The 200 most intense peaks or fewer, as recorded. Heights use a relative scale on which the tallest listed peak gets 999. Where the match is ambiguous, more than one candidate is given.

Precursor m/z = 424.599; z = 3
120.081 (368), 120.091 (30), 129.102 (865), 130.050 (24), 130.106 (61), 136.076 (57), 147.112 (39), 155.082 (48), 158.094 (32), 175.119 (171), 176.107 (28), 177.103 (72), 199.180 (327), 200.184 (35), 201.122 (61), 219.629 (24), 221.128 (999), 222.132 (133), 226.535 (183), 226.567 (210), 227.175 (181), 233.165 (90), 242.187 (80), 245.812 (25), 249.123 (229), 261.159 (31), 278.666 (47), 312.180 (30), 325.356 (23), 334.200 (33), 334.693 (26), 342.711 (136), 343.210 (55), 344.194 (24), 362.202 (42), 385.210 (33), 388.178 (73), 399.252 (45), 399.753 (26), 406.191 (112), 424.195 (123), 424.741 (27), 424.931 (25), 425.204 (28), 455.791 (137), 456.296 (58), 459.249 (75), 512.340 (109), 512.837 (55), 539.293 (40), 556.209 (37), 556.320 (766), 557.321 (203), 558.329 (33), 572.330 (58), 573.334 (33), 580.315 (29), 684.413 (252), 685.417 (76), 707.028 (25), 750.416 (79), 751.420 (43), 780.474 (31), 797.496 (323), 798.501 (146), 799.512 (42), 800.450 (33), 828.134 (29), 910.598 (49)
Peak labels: 175.119: y1+ +R; 556.320: y5+; 278.666: y5++; 684.413: y6+ +K; 342.711: y6++; 797.496: y7+ +L; 399.252: y7++; 910.598: y8+ +I; 455.791: y8++; 512.340: y9++ +I; 249.123: b2+ +TF; 362.202: b3+ +I; 158.094: y1-NH3+; 539.293: y5-NH3+; 334.200: y6-NH3++; 780.474: y7-NH3+; 344.194: b3-H2O+; 221.128: a2+; 199.180: int(II-CO); 227.175: int(II); 233.165: int(FI-CO); 242.187: int(LK); 261.159: int(FI); 120.081: immonium F; 200.184: int(II-CO) iso1; 222.132: a2+ iso1; 343.210: y6++ iso1; 399.753: y7++ iso1; 456.296: y8++ iso1; 512.837: y9++ iso1; 557.321: y5+ iso1; 558.329: y5+ iso2; 685.417: y6+ iso1; 798.501: y7+ iso1
Peptide: TFIILKPNAVR (prob. 0.99)
Formula: C60H102N16O14
Explained intensity: 66%
From protein: Nucleoside diphosphate kinase (ndk, A0ABX5QQT4)
Location: 4-14
Organism: Fervidobacterium changbaicum

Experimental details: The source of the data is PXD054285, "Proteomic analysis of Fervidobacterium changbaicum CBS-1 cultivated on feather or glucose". Material from Fervidobacterium changbaicum was analysed. Conditions of this sample: strain: CBS-1; genome: CP026721. Proteolytic enzyme: trypsin. Data acquired on Orbitrap Exploris 480.